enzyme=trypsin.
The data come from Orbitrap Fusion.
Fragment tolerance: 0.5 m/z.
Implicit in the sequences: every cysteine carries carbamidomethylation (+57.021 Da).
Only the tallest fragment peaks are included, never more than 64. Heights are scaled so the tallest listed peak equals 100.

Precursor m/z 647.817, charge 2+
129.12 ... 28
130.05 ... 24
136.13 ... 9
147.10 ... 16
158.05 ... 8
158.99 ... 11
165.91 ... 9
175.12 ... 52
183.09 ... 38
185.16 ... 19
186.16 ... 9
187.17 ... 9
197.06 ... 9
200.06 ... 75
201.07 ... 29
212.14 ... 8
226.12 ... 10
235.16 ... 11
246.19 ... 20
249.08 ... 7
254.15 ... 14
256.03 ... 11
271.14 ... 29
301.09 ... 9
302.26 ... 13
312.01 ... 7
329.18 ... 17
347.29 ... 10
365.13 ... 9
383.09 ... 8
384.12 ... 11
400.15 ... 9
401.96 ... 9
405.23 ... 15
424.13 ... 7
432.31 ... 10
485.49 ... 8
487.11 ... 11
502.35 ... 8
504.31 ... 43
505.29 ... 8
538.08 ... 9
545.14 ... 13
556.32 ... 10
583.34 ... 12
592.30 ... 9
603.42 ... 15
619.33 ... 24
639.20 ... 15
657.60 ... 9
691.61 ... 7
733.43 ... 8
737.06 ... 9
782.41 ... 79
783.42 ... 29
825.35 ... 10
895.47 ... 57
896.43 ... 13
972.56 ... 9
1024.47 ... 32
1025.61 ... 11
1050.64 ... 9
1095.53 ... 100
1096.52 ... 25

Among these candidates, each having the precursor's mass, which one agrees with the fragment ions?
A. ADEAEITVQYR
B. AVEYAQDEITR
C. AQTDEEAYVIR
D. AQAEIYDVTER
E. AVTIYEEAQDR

Answer: D, AQAEIYDVTER. The number of matched b and y ions is 2 for A, 1 for B, 5 for C, 11 for D and 1 for E.

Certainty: 99%
Fragment ions: 175.12 (y1 +R), 405.23 (y3 +TE), 504.31 (y4 +V), 619.33 (y5 +D), 782.41 (y6 +Y), 895.47 (y7 +I), 1024.47 (y8 +E), 1095.53 (y9 +A), 200.06 (b2 +AQ), 271.14 (b3 +A), 400.15 (b4 +E), 183.09 (b2-NH3), 254.15 (b3-NH3), 383.09 (b4-NH3), 136.13 (Y immonium), 505.29 (y4 isotope), 783.42 (y6 isotope), 896.43 (y7 isotope), 1025.61 (y8 isotope), 1096.52 (y9 isotope)